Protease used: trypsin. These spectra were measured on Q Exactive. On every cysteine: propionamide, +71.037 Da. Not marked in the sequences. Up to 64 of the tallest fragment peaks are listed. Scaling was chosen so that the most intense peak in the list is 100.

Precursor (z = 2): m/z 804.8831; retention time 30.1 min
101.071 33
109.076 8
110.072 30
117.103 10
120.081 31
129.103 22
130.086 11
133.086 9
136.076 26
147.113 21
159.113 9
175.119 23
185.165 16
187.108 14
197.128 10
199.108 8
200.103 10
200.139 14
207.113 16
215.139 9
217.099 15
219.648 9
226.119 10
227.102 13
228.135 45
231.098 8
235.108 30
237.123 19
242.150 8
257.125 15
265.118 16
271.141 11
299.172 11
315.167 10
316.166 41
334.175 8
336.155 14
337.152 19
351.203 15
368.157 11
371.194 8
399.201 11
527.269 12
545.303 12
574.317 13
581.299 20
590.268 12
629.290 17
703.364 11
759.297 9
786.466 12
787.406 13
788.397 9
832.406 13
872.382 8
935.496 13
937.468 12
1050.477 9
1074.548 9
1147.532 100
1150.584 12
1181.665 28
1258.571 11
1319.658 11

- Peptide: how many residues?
  A total of 14 residues.

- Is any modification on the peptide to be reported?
  Modifications to report: none.

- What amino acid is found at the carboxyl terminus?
  It is lysine (K).

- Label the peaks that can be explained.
  101.071 = Q immonium, 120.081 = F immonium, 129.103 = y1-H2O, 130.086 = y1-NH3, 147.113 = y1, 207.113 = a2, 217.099 = b2-H2O, 235.108 = b2, 299.172 = int GQI, 315.167 = int SVQ, 316.166 = b3-H2O, 334.175 = b3, 371.194 = int QIE, 574.317 = y5, 629.290 = b6-NH3, 703.364 = y6, 832.406 = y7, 1050.477 = y9, 1147.532 = y10, 1258.571 = y11-NH3

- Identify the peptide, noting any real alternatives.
  FSVQPSMEEGQIEK (0.99)

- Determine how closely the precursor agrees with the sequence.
  The calculated value is m/z 804.8823, and the resulting error is +0.9 ppm.

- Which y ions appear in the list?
  y1, y5, y6, y7, y9 and y10.

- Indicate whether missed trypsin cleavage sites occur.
  Zero.